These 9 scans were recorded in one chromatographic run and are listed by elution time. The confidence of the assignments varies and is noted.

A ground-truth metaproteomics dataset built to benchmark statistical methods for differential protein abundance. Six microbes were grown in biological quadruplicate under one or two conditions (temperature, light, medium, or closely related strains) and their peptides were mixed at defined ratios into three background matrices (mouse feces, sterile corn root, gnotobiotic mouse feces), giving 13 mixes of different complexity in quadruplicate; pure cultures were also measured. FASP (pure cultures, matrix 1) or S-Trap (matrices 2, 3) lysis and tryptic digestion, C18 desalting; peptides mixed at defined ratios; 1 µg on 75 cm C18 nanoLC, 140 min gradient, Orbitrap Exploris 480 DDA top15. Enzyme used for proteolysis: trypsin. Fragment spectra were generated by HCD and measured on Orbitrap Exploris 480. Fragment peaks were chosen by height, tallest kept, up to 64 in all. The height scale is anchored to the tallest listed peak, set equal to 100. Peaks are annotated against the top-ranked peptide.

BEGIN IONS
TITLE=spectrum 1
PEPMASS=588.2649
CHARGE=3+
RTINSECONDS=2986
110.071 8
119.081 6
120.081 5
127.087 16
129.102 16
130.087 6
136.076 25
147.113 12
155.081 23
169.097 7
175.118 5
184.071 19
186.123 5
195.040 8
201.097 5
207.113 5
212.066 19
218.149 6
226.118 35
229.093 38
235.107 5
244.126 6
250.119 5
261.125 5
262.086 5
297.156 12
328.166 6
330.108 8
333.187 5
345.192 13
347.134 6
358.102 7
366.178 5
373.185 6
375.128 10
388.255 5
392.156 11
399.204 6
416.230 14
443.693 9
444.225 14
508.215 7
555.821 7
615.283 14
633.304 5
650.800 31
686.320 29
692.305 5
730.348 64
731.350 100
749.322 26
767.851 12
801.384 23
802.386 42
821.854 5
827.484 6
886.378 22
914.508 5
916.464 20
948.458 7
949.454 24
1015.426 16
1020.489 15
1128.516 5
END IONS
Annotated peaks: 147.113 y1 | 692.305 y7 | 749.322 y8 | 886.378 y9 | 443.693 y9^2 | 1015.426 y10 | 508.215 y10^2 | 615.283 y12^2 | 650.800 y13^2 | 686.320 y14^2 | 767.851 y15^2 | 229.093 b2 | 392.156 b3 | 1128.516 b11 | 129.102 y1-H2O | 130.087 y1-NH3 | 244.126 y2-H2O | 212.066 b2-NH3 | 375.128 b3-NH3 | 730.348 b7-H2O | 201.097 a2 | 207.113 YA-CO internal | 235.107 YA internal | 110.071 imm H | 136.076 imm Y
Proposed sequence: NNYAATIEHGGAMNGDK
Estimated confidence: 99%
Modifications: none; Cleavages seen: 10 of 16; Species: Rhizobium johnstonii; Precursor neutral mass: 1761.773 Da
Probably co-isolated: GPAFAPANDASR/2 at m/z 587.29, with 155.081 b2 | 175.118 y1 | 226.118 b3 | 333.187 y3 | 373.185 b4 | 444.225 b5 | 801.384 y8 | 948.458 y9

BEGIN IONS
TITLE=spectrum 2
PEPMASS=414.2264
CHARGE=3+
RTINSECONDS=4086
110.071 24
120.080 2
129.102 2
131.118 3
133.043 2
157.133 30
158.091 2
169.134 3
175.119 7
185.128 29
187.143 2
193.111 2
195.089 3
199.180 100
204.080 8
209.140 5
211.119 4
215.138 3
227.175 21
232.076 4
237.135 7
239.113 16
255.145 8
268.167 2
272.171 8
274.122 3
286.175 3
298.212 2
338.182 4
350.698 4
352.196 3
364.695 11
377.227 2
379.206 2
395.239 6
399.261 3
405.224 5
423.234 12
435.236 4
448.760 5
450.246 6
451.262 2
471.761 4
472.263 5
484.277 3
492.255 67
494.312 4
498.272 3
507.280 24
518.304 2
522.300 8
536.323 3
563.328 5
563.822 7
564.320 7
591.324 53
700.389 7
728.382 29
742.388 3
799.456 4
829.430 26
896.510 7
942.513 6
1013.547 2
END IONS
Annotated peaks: 175.119 y1 | 450.246 y3 | 563.328 y4 | 700.389 y5 | 350.698 y5^2 | 799.456 y6 | 896.510 y7 | 448.760 y7^2 | 484.277 y8^2 | 274.122 b2 | 158.091 y1-NH3 | 110.071 imm H | 120.080 imm F | 133.043 imm C(cam)
Proposed sequence: IC[+57.0215]APVHIFQR
Estimated confidence: 60%
Other candidates: LC[+57.0215]APVHIFQR, 30%
Precursor neutral mass: 1239.657 Da
Probably co-isolated: IIALTHVGYPR/3 at m/z 413.91, with 227.175 b2 | 272.171 y2 | 298.212 b3 | 435.236 y3 | 492.255 y4 | 591.324 y5 | 728.382 y6 | 829.430 y7 | 942.513 y8 | 1013.547 y9

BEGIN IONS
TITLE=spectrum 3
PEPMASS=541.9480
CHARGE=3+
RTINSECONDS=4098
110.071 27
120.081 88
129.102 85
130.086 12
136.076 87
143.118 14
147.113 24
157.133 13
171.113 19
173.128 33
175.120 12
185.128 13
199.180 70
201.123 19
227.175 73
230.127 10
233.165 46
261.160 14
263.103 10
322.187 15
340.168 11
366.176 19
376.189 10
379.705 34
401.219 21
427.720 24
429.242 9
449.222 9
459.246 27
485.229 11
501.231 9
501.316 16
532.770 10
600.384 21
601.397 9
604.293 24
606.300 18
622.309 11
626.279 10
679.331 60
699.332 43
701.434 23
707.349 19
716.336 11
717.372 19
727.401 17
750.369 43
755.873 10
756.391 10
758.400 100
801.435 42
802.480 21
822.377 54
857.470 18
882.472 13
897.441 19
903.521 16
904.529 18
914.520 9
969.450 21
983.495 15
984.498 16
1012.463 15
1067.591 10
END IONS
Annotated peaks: 175.120 y1 | 322.187 y2 | 459.246 y3 | 230.127 y3^2 | 622.309 y4 | 679.331 y5 | 340.168 y5^2 | 750.369 y6 | 897.441 y7 | 449.222 y7^2 | 1012.463 y8 | 699.332 y11^2 | 755.873 y12^2 | 227.175 b2 | 727.401 b6 | 626.279 y10-H2O^2 | 199.180 a2 | 263.103 DF internal | 501.231 KEQD internal | 110.071 imm H | 120.081 imm F | 136.076 imm Y
Proposed sequence: LLKEQDFAGYHFR
Estimated confidence: 99%
Modifications: none; Cleavages seen: 10 of 12; Precursor neutral mass: 1622.822 Da
Probably co-isolated: LSYGHVTAPGIYTTTVTRPK/4 at m/z 541.30, with 147.113 y1 | 201.123 b2 | 501.316 y4 | 600.384 y5 | 701.434 y6 | 802.480 y7 | 903.521 y8 | 983.495 b10

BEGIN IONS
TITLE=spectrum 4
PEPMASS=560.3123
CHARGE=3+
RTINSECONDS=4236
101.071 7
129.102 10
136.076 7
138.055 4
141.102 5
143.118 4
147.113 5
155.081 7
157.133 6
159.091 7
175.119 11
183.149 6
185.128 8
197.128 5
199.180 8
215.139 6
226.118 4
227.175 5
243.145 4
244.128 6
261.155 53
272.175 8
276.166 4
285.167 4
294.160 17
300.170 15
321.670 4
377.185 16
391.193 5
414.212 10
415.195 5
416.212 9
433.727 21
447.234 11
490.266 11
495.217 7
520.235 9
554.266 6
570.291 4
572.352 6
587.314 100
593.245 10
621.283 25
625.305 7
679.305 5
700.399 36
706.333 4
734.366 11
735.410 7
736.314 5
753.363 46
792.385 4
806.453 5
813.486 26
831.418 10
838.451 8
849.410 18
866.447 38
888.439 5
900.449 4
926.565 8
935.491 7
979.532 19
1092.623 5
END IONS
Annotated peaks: 175.119 y1 | 391.193 y3 | 490.266 y4 | 587.314 y5 | 294.160 y5^2 | 700.399 y6 | 813.486 y7 | 926.565 y8 | 285.167 b2 | 554.266 b5 | 625.305 b6 | 753.363 b7 | 377.185 b7^2 | 866.447 b8 | 433.727 b8^2 | 979.532 b9 | 1092.623 b10 | 570.291 y5-NH3 | 101.071 a1 | 838.451 a8 | 155.081 PG internal | 197.128 PV internal | 199.180 II-CO internal | 227.175 II internal
Proposed sequence: QRPGDAQIIIPVSER
Estimated confidence: 99%
Modifications: none; Cleavages seen: 10 of 14; Precursor neutral mass: 1677.915 Da
Probably co-isolated: IDHEPSLGPLTDETR/3 at m/z 560.61, with 276.166 y2 | 495.217 b4 | 520.235 y4 | 621.283 y5 | 679.305 b6 | 734.366 y6 | 792.385 b7 | 831.418 y7 | 849.410 b8 | 888.439 y8

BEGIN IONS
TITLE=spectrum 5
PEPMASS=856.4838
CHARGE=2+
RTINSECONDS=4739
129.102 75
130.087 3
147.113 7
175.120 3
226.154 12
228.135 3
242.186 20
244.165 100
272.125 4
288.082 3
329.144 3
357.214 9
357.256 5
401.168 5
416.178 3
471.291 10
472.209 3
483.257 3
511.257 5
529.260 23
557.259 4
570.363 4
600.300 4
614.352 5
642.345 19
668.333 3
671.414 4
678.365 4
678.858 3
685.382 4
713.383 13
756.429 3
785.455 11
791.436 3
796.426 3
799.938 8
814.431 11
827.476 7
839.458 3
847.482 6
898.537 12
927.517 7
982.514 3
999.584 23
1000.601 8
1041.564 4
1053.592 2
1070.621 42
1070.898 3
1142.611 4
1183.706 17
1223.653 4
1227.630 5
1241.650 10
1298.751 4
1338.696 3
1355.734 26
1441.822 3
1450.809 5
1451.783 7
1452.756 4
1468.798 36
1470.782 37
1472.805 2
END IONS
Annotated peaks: 147.113 y1 | 244.165 y2 | 357.256 y3 | 471.291 y4 | 570.363 y5 | 671.414 y6 | 785.455 y7 | 898.537 y8 | 999.584 y9 | 1070.621 y10 | 1183.706 y11 | 1298.751 y12 | 1470.782 y14 | 799.938 y15^2 | 242.186 b2 | 357.214 b3 | 529.260 b5 | 642.345 b6 | 713.383 b7 | 814.431 b8 | 927.517 b9 | 1041.564 b10 | 1142.611 b11 | 1355.734 b13 | 678.365 b13^2 | 1468.798 b14 | 129.102 y1-H2O | 130.087 y1-NH3 | 226.154 y2-H2O | 1053.592 y10-NH3 | 1452.756 y14-H2O | 791.436 y15-NH3^2 | 511.257 b5-H2O | 796.426 b8-H2O | 1223.653 b12-H2O | 1338.696 b13-NH3 | 1450.809 b14-H2O | 1451.783 b14-NH3 | 614.352 a6 | 847.482 parent-H2O^2 | 228.135 LN internal | 288.082 DGD internal | 401.168 DGDI internal | 416.178 KDGD internal
Proposed sequence: LKDGDIATLNTVNIPK
Estimated confidence: 99%
Modifications: none; Cleavages seen: 15 of 15; Precursor neutral mass: 1710.953 Da

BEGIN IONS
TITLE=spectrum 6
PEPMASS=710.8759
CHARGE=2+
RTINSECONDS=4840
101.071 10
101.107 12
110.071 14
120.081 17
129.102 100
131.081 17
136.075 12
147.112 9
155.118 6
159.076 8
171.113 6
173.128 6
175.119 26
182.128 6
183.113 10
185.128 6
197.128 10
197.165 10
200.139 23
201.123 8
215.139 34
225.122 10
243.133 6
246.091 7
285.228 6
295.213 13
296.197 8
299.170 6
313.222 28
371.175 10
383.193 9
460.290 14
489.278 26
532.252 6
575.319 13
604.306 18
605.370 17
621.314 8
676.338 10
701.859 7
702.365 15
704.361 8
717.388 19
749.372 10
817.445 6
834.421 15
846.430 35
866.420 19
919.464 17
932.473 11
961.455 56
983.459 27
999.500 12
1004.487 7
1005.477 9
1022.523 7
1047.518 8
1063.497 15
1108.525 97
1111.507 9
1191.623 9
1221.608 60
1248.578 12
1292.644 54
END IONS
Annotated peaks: 175.119 y1 | 489.278 y4 | 604.306 y5 | 717.388 y6 | 846.430 y7 | 961.455 y8 | 1108.525 y9 | 1221.608 y10 | 1292.644 y11 | 200.139 b2 | 313.222 b3 | 460.290 b4 | 575.319 b5 | 704.361 b6 | 817.445 b7 | 932.473 b8 | 182.128 b2-H2O | 183.113 b2-NH3 | 295.213 b3-H2O | 296.197 b3-NH3 | 101.107 a1 | 285.228 a3 | 702.365 parent-NH3^2 | 173.128 SL-CO internal | 185.128 AI internal | 201.123 SL internal | 215.139 EI-CO internal | 225.122 EI-H2O internal | 243.133 EI internal | 120.081 imm F
Proposed sequence: KAIFDEIDNSLR
Estimated confidence: 99%
Modifications: none; Cleavages seen: 9 of 11; Precursor neutral mass: 1419.737 Da

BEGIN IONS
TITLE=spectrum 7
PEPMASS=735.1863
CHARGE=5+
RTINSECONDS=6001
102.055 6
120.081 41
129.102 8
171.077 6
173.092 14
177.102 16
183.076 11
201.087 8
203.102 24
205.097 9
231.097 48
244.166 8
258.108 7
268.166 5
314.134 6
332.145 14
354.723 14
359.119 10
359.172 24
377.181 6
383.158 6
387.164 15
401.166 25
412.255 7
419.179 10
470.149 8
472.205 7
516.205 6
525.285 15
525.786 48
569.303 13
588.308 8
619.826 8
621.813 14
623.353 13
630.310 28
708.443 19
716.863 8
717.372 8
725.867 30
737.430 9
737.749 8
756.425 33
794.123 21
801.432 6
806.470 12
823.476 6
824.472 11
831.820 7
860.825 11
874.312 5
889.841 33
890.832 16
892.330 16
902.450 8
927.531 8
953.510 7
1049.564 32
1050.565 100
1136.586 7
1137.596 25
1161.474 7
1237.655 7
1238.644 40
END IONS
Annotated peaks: 244.166 y2 | 412.255 y4 | 708.443 y7 | 354.723 y7^2 | 806.470 y17^2 | 756.425 y24^3 | 794.123 y25^3 | 831.820 y26^3 | 860.825 y27^3 | 889.841 y28^3 | 927.531 y29^3 | 201.087 b2 | 258.108 b3 | 892.330 b9 | 129.102 y1-H2O | 183.076 b2-H2O | 387.164 b4-H2O | 516.205 b5-H2O | 874.312 b9-H2O | 1161.474 b12-H2O | 102.055 a1 | 173.092 a2 | 359.119 GDDA internal | 120.081 imm F
Proposed sequence: EAGFEGDDAISSLLGNLDGAKPARPATPAAAPAKPAPK
Estimated confidence: 90%
Modifications: none; Cleavages seen: 12 of 37; Species: Rhizobium johnstonii; Precursor neutral mass: 3670.895 Da
Probably co-isolated: TETSPESITSLFR/2 at m/z 734.37, with 231.097 b2 | 332.145 b3 | 419.179 b4 | 623.353 y5 | 1049.564 y9

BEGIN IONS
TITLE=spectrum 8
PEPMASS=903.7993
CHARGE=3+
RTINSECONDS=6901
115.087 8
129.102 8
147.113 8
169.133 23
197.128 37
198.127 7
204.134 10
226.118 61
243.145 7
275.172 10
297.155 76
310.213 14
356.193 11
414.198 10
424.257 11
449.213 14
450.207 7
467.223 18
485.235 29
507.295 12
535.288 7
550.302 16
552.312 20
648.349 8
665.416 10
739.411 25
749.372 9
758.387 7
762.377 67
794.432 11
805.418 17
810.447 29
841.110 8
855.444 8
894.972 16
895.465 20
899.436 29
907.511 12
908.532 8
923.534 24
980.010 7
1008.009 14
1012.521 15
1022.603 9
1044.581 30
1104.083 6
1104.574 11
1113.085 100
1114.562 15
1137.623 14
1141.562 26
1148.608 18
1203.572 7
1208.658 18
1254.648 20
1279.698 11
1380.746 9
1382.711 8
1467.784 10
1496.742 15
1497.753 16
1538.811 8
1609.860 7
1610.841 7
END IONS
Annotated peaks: 147.113 y1 | 204.134 y2 | 739.411 y7 | 810.447 y8 | 923.534 y9 | 1022.603 y10 | 1137.623 y11 | 1208.658 y12 | 1279.698 y13 | 1380.746 y14 | 1467.784 y15 | 1538.811 y16 | 1609.860 y17 | 1008.009 y22^2 | 1113.085 y24^2 | 1148.608 y25^2 | 841.110 y27^3 | 414.198 b4 | 485.235 b5 | 129.102 y1-H2O | 1104.083 y24-H2O^2 | 1104.574 y24-NH3^2 | 467.223 b5-H2O | 297.155 PQA internal | 507.295 PQAPI internal
Proposed sequence: STPQAPIGSGFGAASTAADVIAGHDLLGK
Estimated confidence: 99%
Modifications: none; Cleavages seen: 17 of 28; Precursor neutral mass: 2708.376 Da

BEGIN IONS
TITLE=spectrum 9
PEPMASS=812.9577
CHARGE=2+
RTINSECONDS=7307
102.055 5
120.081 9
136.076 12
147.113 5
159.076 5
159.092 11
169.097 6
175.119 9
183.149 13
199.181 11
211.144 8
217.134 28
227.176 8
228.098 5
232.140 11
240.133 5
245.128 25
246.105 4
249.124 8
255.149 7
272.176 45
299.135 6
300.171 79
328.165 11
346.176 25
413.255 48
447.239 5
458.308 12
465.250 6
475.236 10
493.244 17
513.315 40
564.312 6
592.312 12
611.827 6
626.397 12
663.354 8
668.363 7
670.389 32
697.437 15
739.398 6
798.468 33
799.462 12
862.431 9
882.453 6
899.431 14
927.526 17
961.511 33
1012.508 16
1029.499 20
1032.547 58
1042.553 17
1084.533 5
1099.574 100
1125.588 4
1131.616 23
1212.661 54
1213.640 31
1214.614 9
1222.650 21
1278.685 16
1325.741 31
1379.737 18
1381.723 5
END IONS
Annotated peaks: 175.119 y1 | 232.140 y2 | 513.315 y5 | 626.397 y6 | 697.437 y7 | 927.526 y9 | 1042.553 y10 | 1099.574 y11 | 1212.661 y12 | 1325.741 y13 | 300.171 b2 | 413.255 b3 | 272.176 a2 | 169.097 PA internal | 199.181 LL-CO internal | 227.176 LL internal | 102.055 imm E | 159.092 imm W
Proposed sequence: WLLIGDETALPAIGR
Estimated confidence: 99%
Modifications: none; Cleavages seen: 10 of 14; Precursor neutral mass: 1623.901 Da
Probably co-isolated: LPQNVNFSEIAPILC[+57.0215]AGVTTYK/3 at m/z 812.43, with 147.113 y1 | 211.144 b2 | 668.363 y6 | 739.398 y7 | 899.431 y8 | 1012.508 y9 | 1029.499 b9 | 1222.650 y11